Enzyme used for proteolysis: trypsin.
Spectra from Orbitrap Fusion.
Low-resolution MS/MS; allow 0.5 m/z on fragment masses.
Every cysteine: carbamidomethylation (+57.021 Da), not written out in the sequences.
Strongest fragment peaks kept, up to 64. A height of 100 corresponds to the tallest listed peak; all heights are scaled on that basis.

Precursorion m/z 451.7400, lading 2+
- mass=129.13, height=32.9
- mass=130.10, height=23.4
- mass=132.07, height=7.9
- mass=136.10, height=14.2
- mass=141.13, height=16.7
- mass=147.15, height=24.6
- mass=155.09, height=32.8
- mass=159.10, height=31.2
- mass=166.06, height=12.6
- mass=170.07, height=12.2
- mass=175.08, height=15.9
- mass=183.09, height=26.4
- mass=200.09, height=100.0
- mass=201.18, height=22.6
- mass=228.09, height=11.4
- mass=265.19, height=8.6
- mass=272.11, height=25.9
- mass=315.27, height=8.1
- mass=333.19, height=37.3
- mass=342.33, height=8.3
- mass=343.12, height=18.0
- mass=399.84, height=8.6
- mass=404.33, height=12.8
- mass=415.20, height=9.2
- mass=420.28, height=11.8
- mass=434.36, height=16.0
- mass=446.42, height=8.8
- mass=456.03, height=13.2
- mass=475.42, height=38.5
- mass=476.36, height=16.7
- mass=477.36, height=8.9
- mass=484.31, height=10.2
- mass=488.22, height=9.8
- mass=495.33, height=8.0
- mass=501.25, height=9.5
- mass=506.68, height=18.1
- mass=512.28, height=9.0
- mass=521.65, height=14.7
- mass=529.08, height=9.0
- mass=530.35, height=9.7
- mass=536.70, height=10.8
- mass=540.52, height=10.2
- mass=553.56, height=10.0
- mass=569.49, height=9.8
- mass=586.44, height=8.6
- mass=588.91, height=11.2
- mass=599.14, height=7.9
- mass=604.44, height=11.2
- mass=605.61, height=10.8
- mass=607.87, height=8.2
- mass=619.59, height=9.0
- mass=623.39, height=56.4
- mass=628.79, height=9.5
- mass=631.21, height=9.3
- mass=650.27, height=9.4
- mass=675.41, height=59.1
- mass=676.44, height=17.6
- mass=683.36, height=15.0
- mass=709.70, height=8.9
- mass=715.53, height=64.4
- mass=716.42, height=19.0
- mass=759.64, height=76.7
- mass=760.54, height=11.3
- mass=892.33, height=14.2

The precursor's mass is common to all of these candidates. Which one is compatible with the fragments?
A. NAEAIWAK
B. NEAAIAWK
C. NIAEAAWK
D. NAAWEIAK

The peptide is NIAEAAWK (C). b and y ions that find a matching peak: 3 for A, 4 for B, 7 for C and 1 for D.

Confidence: firm
Labelled peaks:
* 129.13 = y1-18
* 147.15 = y1
* 159.10 = imm(W)
* 200.09 = a2
* 228.09 = b2
* 315.27 = y2-18
* 333.19 = y2
* 404.33 = y3
* 475.42 = y4
* 476.36 = y4 M+1
* 604.44 = y5
* 675.41 = y6
* 676.44 = y6 M+1